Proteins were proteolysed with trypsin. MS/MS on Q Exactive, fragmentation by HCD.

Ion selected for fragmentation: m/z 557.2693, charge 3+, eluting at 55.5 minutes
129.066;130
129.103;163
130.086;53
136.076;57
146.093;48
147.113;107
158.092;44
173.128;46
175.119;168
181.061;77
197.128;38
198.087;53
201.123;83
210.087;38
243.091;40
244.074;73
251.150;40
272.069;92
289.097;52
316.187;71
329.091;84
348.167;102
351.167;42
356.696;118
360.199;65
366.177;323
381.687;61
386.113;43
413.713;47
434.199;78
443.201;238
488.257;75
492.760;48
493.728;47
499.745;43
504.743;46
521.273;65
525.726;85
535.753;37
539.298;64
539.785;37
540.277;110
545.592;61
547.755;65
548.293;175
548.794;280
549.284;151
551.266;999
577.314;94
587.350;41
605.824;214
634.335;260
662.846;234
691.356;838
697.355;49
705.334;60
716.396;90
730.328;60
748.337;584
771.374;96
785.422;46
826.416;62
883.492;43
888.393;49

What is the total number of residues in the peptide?
18 amino acid residues.

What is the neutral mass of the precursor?
1668.786 Da; that is (m/z − 1.00728) times 3.

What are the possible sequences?
QC[Carbamidomethyl]GGGGGGRPNLAQAGGR (99%)

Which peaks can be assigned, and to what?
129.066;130 internal AG
129.103;163 none
130.086;53 none
136.076;57 none
146.093;48 none
147.113;107 none
158.092;44 y_1-NH3
173.128;46 none
175.119;168 y_1
181.061;77 none
197.128;38 none
198.087;53 none
201.123;83 none
210.087;38 none
243.091;40 none
244.074;73 none
251.150;40 none
272.069;92 b_2-NH3
289.097;52 b_2
316.187;71 none
329.091;84 b_3-NH3
348.167;102 none
351.167;42 none
356.696;118 none
360.199;65 y_4
366.177;323 none
381.687;61 none
386.113;43 b_4-NH3
413.713;47 none
434.199;78 none
443.201;238 none
488.257;75 y_5
492.760;48 none
493.728;47 none
499.745;43 none
504.743;46 none
521.273;65 none
525.726;85 none
535.753;37 none
539.298;64 none
539.785;37 none
540.277;110 none
545.592;61 none
547.755;65 none
548.293;175 none
548.794;280 none
549.284;151 none
551.266;999 precursor-H2O+++
577.314;94 y_12++
587.350;41 none
605.824;214 y_13++
634.335;260 y_14++
662.846;234 y_15++
691.356;838 y_16++
697.355;49 none
705.334;60 none
716.396;90 none
730.328;60 none
748.337;584 none
771.374;96 y_17++
785.422;46 none
826.416;62 none
883.492;43 none
888.393;49 none

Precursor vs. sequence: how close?
The error is -0.1 ppm relative to the theoretical m/z of 557.2694.

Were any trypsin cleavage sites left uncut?
It has none.